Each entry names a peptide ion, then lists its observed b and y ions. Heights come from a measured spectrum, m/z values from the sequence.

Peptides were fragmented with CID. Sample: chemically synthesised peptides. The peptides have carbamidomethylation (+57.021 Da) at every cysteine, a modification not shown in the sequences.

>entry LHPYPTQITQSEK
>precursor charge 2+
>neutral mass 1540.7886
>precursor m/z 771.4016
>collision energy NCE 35
(251.150;20) (b2)
(276.155;1) (y2)
(348.203;1) (b3)
(355.187;1) (b6^2+)
(363.187;1) (y3)
(417.222;1) (y7^2+)
(467.746;1) (y8^2+)
(475.758;1) (b8^2+)
(491.246;1) (y4)
(511.266;3) (b4)
(516.272;4) (y9^2+)
(526.282;1) (b9^2+)
(590.311;1) (b10^2+)
(592.294;2) (y5)
(597.804;1) (y10^2+)
(608.319;1) (b5)
(633.828;1) (b11^2+)
(646.330;35) (y11^2+)
(698.349;1) (b12^2+)
(705.378;3) (y6)
(709.367;1) (b6)
(714.859;7) (y12^2+)
(833.436;1) (y7)
(837.425;1) (b7)
(934.484;1) (y8)
(950.509;1) (b8)
(1031.537;20) (y9)
(1051.557;1) (b9)
(1179.616;1) (b10)
(1194.600;2) (y10)
(1266.648;1) (b11)
(1291.653;100) (y11)
(1395.690;1) (b12)

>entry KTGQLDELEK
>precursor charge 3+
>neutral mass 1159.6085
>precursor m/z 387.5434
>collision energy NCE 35
(144.089;1) (b3^2+)
(147.113;22) (y1)
(195.123;3) (y3^2+)
(208.119;20) (b4^2+)
(230.150;12) (b2)
(259.645;7) (y4^2+)
(264.661;36) (b5^2+)
(276.155;24) (y2)
(287.171;6) (b3)
(317.158;33) (y5^2+)
(322.174;73) (b6^2+)
(373.700;47) (y6^2+)
(386.695;1) (b7^2+)
(389.239;2) (y3)
(415.230;100) (b4)
(443.237;3) (b8^2+)
(507.759;23) (b9^2+)
(516.764;9) (y9^2+)
(518.282;70) (y4)
(528.314;24) (b5)
(633.309;99) (y5)
(643.341;8) (b6)
(746.393;16) (y6)
(772.384;2) (b7)
(885.468;1) (b8)

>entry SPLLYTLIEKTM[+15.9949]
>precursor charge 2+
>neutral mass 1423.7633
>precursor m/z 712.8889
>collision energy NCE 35
(267.101;15) (y2)
(298.176;17) (b3)
(395.196;33) (y3)
(411.260;27) (b4)
(426.231;1) (y7^2+)
(507.762;2) (y8^2+)
(524.238;64) (y4)
(564.305;5) (y9^2+)
(574.324;35) (b5)
(620.846;6) (y10^2+)
(630.366;11) (b11^2+)
(637.323;100) (y5)
(669.373;7) (y11^2+)
(675.371;18) (b6)
(750.407;41) (y6)
(788.455;34) (b7)
(851.454;78) (y7)
(901.539;35) (b8)
(1014.518;80) (y8)
(1030.582;36) (b9)
(1127.602;18) (y9)
(1158.677;20) (b10)
(1240.686;3) (y10)
(1259.725;24) (b11)

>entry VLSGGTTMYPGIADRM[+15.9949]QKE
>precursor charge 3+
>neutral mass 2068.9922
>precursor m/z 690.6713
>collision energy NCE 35
(213.160;2) (b2)
(276.128;1) (y4^2+)
(276.155;1) (y2)
(300.192;1) (b3)
(354.179;1) (y5^2+)
(357.213;1) (b4)
(404.214;1) (y3)
(411.692;1) (y6^2+)
(414.235;1) (b5)
(447.211;1) (y7^2+)
(515.282;1) (b6)
(532.264;1) (y9^2+)
(580.790;2) (y10^2+)
(616.330;1) (b7)
(662.322;4) (y11^2+)
(707.350;1) (y5)
(727.842;6) (y12^2+)
(747.371;1) (b8)
(760.382;1) (b15^2+)
(778.366;9) (y13^2+)
(822.377;1) (y6)
(828.890;7) (y14^2+)
(833.900;1) (b16^2+)
(857.400;7) (y15^2+)
(885.911;12) (y16^2+)
(893.415;1) (y7)
(897.929;3) (b17^2+)
(910.434;1) (b9)
(929.427;100) (y17^2+)
(961.977;1) (b18^2+)
(985.969;3) (y18^2+)
(1006.499;1) (y8)
(1007.487;1) (b10)
(1063.520;1) (y9)
(1064.508;1) (b11)
(1160.573;1) (y10)
(1177.592;1) (b12)
(1323.636;1) (y11)
(1363.656;1) (b14)

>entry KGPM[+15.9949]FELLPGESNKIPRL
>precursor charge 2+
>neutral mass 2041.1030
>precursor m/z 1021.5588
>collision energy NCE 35
(288.203;1) (y2)
(385.256;9) (y3)
(430.212;1) (b4)
(498.340;5) (y4)
(507.291;1) (y9^2+)
(515.276;1) (b9^2+)
(577.280;20) (b5)
(608.308;1) (b11^2+)
(612.359;2) (y11^2+)
(626.435;4) (y5)
(706.323;4) (b6)
(733.422;1) (y13^2+)
(740.478;6) (y6)
(819.407;5) (b7)
(827.510;15) (y7)
(829.435;2) (b15^2+)
(880.474;1) (y15^2+)
(929.001;10) (y16^2+)
(932.491;32) (b8)
(956.011;18) (b17^2+)
(956.552;18) (y8)
(957.511;40) (y17^2+)
(1029.544;1) (b9)
(1086.565;1) (b10)
(1110.627;100) (y10)
(1215.608;6) (b11)
(1223.711;18) (y11)
(1302.640;1) (b12)
(1336.795;15) (y12)
(1416.683;1) (b13)
(1465.837;7) (y13)
(1544.778;2) (b14)
(1612.906;3) (y14)
(1657.862;5) (b15)
(1759.941;1) (y15)
(1856.994;1) (y16)
(1914.015;1) (y17)

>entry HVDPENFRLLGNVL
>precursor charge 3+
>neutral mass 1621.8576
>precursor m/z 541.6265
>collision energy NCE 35
(225.111;1) (b4^2+)
(231.170;1) (y2)
(237.135;1) (b2)
(289.632;1) (b5^2+)
(345.213;1) (y3)
(346.654;1) (b6^2+)
(352.162;1) (b3)
(402.235;4) (y4)
(420.188;1) (b7^2+)
(449.214;1) (b4)
(466.290;2) (y8^2+)
(498.238;40) (b8^2+)
(515.319;3) (y5)
(523.311;11) (y9^2+)
(554.780;2) (b9^2+)
(578.257;1) (b5)
(611.322;26) (b10^2+)
(628.403;1) (y6)
(636.359;1) (y11^2+)
(639.833;3) (b11^2+)
(692.300;1) (b6)
(693.872;3) (y12^2+)
(696.855;37) (b12^2+)
(743.407;1) (y13^2+)
(746.389;100) (b13^2+)
(784.504;1) (y7)
(839.368;1) (b7)
(931.572;1) (y8)
(995.469;1) (b8)
(1045.615;1) (y9)

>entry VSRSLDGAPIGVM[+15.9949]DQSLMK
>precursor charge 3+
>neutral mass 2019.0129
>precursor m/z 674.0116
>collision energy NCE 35
(272.166;2) (b5^2+)
(278.153;6) (y2)
(343.209;3) (b3)
(358.190;2) (b7^2+)
(361.181;1) (y6^2+)
(391.237;5) (y3)
(393.709;3) (b8^2+)
(430.241;6) (b4)
(434.699;9) (y7^2+)
(442.235;17) (b9^2+)
(478.269;12) (y4)
(484.233;12) (y8^2+)
(498.777;18) (b10^2+)
(512.744;19) (y9^2+)
(527.288;18) (b11^2+)
(543.325;11) (b5)
(569.286;5) (y10^2+)
(576.822;21) (b12^2+)
(606.328;13) (y5)
(617.812;100) (y11^2+)
(650.340;17) (b13^2+)
(653.331;19) (y12^2+)
(658.352;19) (b6)
(681.841;1) (y13^2+)
(707.853;9) (b14^2+)
(715.373;3) (b7)
(721.355;19) (y6)
(739.355;4) (y14^2+)
(771.883;16) (b15^2+)
(786.410;54) (b8)
(815.399;11) (b16^2+)
(839.413;3) (y16^2+)
(868.390;28) (y7)
(871.941;29) (b17^2+)
(883.463;2) (b9)
(917.464;4) (y17^2+)
(937.461;41) (b18^2+)
(967.459;16) (y8)
(996.547;18) (b10)
(1024.480;36) (y9)
(1053.569;7) (b11)
(1137.564;6) (y10)
(1152.637;2) (b12)
(1234.617;5) (y11)
(1299.673;1) (b13)
(1477.703;1) (y14)

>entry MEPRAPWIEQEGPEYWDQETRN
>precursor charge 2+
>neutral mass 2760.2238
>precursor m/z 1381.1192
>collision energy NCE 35
(390.210;1) (y3)
(514.244;1) (b4)
(519.252;1) (y4)
(585.281;1) (b5)
(647.311;13) (y5)
(682.334;1) (b6)
(684.324;1) (b11^2+)
(762.323;1) (y12^2+)
(762.338;1) (y6)
(826.353;1) (y13^2+)
(868.413;1) (b7)
(947.416;1) (y15^2+)
(948.417;1) (y7)
(981.497;1) (b8)
(1000.454;1) (b16^2+)
(1110.540;8) (b9)
(1111.480;10) (y8)
(1121.997;1) (b18^2+)
(1124.501;1) (y18^2+)
(1186.518;2) (b19^2+)
(1202.551;1) (y19^2+)
(1237.042;1) (b20^2+)
(1238.599;1) (b10)
(1240.523;1) (y9)
(1251.078;100) (y20^2+)
(1315.092;2) (b21^2+)
(1315.599;8) (y21^2+)
(1337.576;3) (y10)
(1367.641;3) (b11)
(1394.597;8) (y11)
(1424.663;1) (b12)
(1521.715;1) (b13)
(1523.640;1) (y12)
(1650.758;5) (b14)
(1651.698;8) (y13)
(1780.741;1) (y14)
(1813.821;1) (b15)
(1893.825;1) (y15)
(1999.901;1) (b16)

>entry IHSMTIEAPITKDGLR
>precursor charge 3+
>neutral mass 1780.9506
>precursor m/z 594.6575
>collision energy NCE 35
(173.116;1) (y3^2+)
(175.119;1) (y1)
(235.115;1) (b4^2+)
(251.150;14) (b2)
(288.203;1) (y2)
(294.677;1) (y5^2+)
(338.182;3) (b3)
(342.181;1) (b6^2+)
(345.201;6) (y6^2+)
(345.224;6) (y3)
(442.221;1) (b8^2+)
(450.269;13) (y8^2+)
(460.251;3) (y4)
(469.223;4) (b4)
(485.788;22) (y9^2+)
(570.270;4) (b5)
(606.851;4) (y11^2+)
(657.375;8) (y12^2+)
(661.860;1) (b12^2+)
(683.354;1) (b6)
(689.394;5) (y6)
(719.374;6) (b13^2+)
(722.895;16) (y13^2+)
(747.885;2) (b14^2+)
(766.411;100) (y14^2+)
(802.478;2) (y7)
(804.427;2) (b15^2+)
(812.397;7) (b7)
(834.941;5) (y15^2+)
(883.434;4) (b8)
(899.531;9) (y8)
(970.568;3) (y9)
(980.487;1) (b9)
(1093.571;1) (b10)
(1099.611;1) (y10)
(1194.619;1) (b11)
(1313.742;1) (y12)

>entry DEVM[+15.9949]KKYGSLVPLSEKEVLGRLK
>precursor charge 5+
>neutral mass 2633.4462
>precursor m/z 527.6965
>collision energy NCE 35
(196.139;1) (y5^3+)
(208.653;1) (y3^2+)
(229.162;1) (y6^3+)
(237.163;1) (y4^2+)
(245.077;8) (b2)
(260.197;1) (y2)
(272.176;1) (y7^3+)
(293.705;1) (y5^2+)
(304.149;1) (b7^3+)
(310.141;1) (b5^2+)
(314.875;1) (y8^3+)
(323.157;1) (b8^3+)
(343.240;2) (y6^2+)
(344.145;4) (b3)
(352.167;1) (b9^3+)
(357.889;1) (y9^3+)
(374.189;1) (b6^2+)
(386.900;2) (y10^3+)
(389.862;1) (b10^3+)
(407.761;1) (y7^2+)
(416.298;1) (y3)
(422.885;1) (b11^3+)
(424.594;1) (y11^3+)
(455.721;3) (b7^2+)
(471.808;2) (y8^2+)
(473.319;11) (y4)
(484.231;1) (b8^2+)
(489.968;2) (y13^3+)
(491.181;3) (b4)
(492.930;1) (b13^3+)
(521.941;1) (b14^3+)
(536.330;1) (y9^2+)
(556.673;1) (y15^3+)
(575.680;5) (y16^3+)
(579.846;23) (y10^2+)
(584.289;19) (b10^2+)
(586.404;5) (y5)
(607.654;1) (b16^3+)
(633.824;17) (b11^2+)
(636.388;15) (y11^2+)
(650.668;1) (b17^3+)
(682.350;2) (b12^2+)
(683.691;5) (b18^3+)
(684.914;100) (y12^2+)
(685.472;100) (y6)
(715.432;1) (y19^3+)
(721.385;1) (b19^3+)
(734.448;2) (y13^2+)
(738.892;2) (b13^2+)
(740.392;1) (b20^3+)
(747.371;2) (b6)
(764.443;1) (y20^3+)
(782.408;1) (b14^2+)
(790.990;1) (y14^2+)
(792.426;1) (b21^3+)
(797.466;1) (y21^3+)
(814.515;1) (y7)
(830.121;1) (b22^3+)
(834.506;1) (y15^2+)
(840.480;1) (y22^3+)
(846.929;1) (b15^2+)
(863.017;1) (y16^2+)
(910.434;1) (b7)
(942.609;1) (y8)
(944.549;1) (y17^2+)
(967.455;1) (b8)
(975.498;1) (b17^2+)
(1008.596;1) (y18^2+)
(1054.487;1) (b9)
(1071.652;1) (y9)
(1072.644;1) (y19^2+)
(1081.574;1) (b19^2+)
(1158.684;1) (y10)
(1167.571;1) (b10)
(1188.136;1) (b21^2+)
(1195.696;1) (y21^2+)
(1266.640;1) (b11)
(1271.768;1) (y11)

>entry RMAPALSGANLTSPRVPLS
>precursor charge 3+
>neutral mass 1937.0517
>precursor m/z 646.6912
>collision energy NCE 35
(219.134;1) (y2)
(316.187;15) (y3)
(320.684;1) (b6^2+)
(334.708;2) (y6^2+)
(359.186;2) (b3)
(364.200;1) (b7^2+)
(378.224;2) (y7^2+)
(392.710;1) (b8^2+)
(415.255;3) (y4)
(428.229;17) (b9^2+)
(456.239;1) (b4)
(485.250;10) (b10^2+)
(485.290;10) (y9^2+)
(527.276;3) (b5)
(541.792;50) (b11^2+)
(542.311;40) (y10^2+)
(571.356;4) (y5)
(592.316;40) (b12^2+)
(606.341;6) (y12^2+)
(635.832;19) (b13^2+)
(640.360;3) (b6)
(668.409;41) (y6)
(684.359;1) (b14^2+)
(706.399;1) (y14^2+)
(727.392;3) (b7)
(741.917;1) (y15^2+)
(755.441;48) (y7)
(762.409;8) (b15^2+)
(784.413;3) (b8)
(790.444;1) (y16^2+)
(811.943;100) (b16^2+)
(855.451;4) (b9)
(856.489;34) (y8)
(860.470;5) (b17^2+)
(891.483;1) (y18^2+)
(917.012;15) (b18^2+)
(969.493;6) (b10)
(969.573;6) (y9)
(1082.578;3) (b11)
(1083.616;3) (y10)
(1154.653;1) (y11)
(1183.625;1) (b12)
(1270.657;1) (b13)
(1298.706;1) (y13)